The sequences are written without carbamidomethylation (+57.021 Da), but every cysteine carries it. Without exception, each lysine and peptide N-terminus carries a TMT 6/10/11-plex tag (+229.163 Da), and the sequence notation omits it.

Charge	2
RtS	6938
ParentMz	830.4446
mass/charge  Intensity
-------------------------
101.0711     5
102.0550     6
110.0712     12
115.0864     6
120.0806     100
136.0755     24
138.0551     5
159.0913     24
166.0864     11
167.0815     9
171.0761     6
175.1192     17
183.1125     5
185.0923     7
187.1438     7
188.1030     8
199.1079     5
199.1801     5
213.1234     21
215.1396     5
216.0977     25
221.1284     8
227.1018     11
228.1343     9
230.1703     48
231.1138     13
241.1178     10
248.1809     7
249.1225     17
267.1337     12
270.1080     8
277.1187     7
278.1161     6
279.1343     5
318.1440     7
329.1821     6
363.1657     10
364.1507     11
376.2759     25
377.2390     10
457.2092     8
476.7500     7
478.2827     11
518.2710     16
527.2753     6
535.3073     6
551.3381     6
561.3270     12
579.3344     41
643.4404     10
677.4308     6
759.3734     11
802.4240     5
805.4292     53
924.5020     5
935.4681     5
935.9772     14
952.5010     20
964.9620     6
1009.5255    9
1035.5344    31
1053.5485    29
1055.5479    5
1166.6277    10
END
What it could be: {"FTTPEFTILNTF": 0.99}
Elemental formula: C77[13C]4H119N14[15N]O22 | Precursor neutral mass: 1658.875 Da | Cleavage: one end was not made by the enzyme | Order not fixed by the main ion series: P4-E5, L9-N10
Fragment matches:
y_1 +F	166.0864
y_2 +T	267.1337
b_1 +F	377.2390
b_2 +T	478.2827
b_3 +T	579.3344
b_5 +PE	805.4292
b_6 +F	952.5010
b_7 +T	1053.5485
b_8 +I	1166.6277
y_2-H2O	249.1225
y_3-H2O	363.1657
y_3-NH3	364.1507
b_3-H2O	561.3270
b_7-H2O	1035.5344
a_3	551.3381
a_6	924.5020
TI-CO internal	187.1438
NT-CO internal	188.1030
TP internal	199.1079
TI internal	215.1396
NT internal	216.0977
PE internal	227.1018
LN internal	228.1343
EF internal	277.1187
LNT internal	329.1821
imm. E	102.0550
imm. F	120.0806
intact tag	230.1703

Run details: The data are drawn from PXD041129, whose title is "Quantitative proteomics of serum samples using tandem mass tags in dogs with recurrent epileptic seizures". Sampled organism(s): Canis lupus. Recorded for this sample: material: serum. Cleaved with trypsin. The data come from Q Exactive.